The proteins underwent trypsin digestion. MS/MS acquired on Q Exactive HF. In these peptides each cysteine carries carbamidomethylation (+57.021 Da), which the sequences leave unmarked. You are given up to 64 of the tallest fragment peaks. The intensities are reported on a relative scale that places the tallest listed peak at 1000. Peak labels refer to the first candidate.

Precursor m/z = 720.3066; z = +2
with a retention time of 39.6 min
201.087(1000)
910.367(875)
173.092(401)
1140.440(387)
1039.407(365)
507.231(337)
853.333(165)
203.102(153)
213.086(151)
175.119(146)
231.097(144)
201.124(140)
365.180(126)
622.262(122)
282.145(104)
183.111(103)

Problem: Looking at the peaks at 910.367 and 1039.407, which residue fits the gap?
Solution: The spacing comes out at 129.040. That corresponds to glutamate (E), residue mass 129.043.

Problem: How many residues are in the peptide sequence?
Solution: Number of residues: 14.

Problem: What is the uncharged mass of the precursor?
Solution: The m/z less the proton mass (1.00728), all multiplied by 2, is 1438.599 Da.

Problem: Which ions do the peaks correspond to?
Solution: 175.119 is y1, 507.231 is y4, 622.262 is y5, 853.333 is y8, 910.367 is y9, 1039.407 is y10, 1140.440 is y11, 201.087 is b2, 282.145 is b3-H2O, 173.092 is a2, 183.111 is internal VT-H2O, 201.124 is internal VT, 203.102 is internal TE-CO, 213.086 is internal TE-H2O, 231.097 is internal TE

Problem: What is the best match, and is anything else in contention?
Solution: EAVTEGGSSDSNMR
Estimated probability: 99%

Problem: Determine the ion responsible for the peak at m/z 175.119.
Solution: m/z 175.119 represents y1, namely the last residue (R), charge 1+.

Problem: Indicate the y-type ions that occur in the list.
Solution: y1, y4, y5, y8, y9, y10 and y11.

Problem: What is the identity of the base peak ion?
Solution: m/z 201.087 is labelled b2, which refers to the first 2 residues (EA), charge 1+.